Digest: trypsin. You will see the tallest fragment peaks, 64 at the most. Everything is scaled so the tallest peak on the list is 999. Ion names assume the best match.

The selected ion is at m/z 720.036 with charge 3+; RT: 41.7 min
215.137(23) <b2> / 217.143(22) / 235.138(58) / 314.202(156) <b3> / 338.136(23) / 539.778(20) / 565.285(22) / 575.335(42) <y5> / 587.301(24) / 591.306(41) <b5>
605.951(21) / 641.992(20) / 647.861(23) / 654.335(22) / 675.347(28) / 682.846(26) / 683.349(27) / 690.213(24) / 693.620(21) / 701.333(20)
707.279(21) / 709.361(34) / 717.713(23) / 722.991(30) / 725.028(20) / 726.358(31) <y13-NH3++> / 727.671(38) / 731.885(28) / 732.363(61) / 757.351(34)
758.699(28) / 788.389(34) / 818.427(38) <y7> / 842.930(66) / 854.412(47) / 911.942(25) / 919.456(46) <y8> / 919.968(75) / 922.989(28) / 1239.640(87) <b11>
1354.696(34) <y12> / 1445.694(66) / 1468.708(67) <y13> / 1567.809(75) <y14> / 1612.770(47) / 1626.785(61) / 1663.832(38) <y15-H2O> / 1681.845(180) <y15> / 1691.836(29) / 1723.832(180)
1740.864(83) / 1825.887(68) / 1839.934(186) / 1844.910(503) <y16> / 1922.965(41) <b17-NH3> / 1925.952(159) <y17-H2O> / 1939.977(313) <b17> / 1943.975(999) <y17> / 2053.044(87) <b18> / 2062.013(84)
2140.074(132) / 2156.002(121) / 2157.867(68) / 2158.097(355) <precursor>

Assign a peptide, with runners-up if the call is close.
TIVYNVNHQGLTNEDKIIS (0.99)